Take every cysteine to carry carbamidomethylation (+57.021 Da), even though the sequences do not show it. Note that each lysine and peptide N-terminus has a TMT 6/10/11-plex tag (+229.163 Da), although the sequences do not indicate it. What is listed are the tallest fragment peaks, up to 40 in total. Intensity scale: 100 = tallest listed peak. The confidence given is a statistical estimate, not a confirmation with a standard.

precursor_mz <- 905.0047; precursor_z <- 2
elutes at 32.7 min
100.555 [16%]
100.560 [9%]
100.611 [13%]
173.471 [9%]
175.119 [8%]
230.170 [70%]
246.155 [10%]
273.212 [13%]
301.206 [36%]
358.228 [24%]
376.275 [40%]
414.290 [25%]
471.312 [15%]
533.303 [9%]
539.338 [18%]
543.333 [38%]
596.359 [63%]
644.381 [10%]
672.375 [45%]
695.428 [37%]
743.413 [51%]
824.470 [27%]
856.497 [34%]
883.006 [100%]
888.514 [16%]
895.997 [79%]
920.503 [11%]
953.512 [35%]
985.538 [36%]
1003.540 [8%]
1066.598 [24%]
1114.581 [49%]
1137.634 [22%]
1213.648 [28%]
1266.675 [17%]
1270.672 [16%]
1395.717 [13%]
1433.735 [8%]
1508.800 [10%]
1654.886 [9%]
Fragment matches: 376.28 y1 +K, 539.34 y2 +Y, 596.36 y3 +G, 695.43 y4 +V, 824.47 y5 +E, 953.51 y6 +E, 1066.60 y7 +L, 1137.63 y8 +A, 1266.68 y9 +E, 1395.72 y10 +E, 1508.80 y11 +L, 301.21 b1 +A, 414.29 b2 +L, 543.33 b3 +E, 672.38 b4 +E, 743.41 b5 +A, 856.50 b6 +L, 985.54 b7 +E, 1114.58 b8 +E, 1213.65 b9 +V, 1270.67 b10 +G, 1433.74 b11 +Y, 273.21 a1, 644.38 a4, 896.00 prec-H2O^2, 230.17 tag ion
Sequence: ALEEALEEVGYK 99%
PTMs: only the fixed ones; Formula: C76[13C]8H135N15[15N]2O26; Calculated monoisotopic mass: 1807.9973 Da; Precursor error: -1.4 ppm; Matched intensity: 77%; Bonds covered: 11 of 11; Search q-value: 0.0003; Protein match: alanine--glyoxylate transaminase (CTHT_0002380, G0RZB6); Taxon: Chaetomium thermophilum

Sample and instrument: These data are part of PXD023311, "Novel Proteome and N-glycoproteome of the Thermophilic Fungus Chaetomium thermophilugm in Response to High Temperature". Species: Thermochaetoides thermophila. Proteolytic enzyme: trypsin. Instrument: Q Exactive Plus; fragmentation: HCD.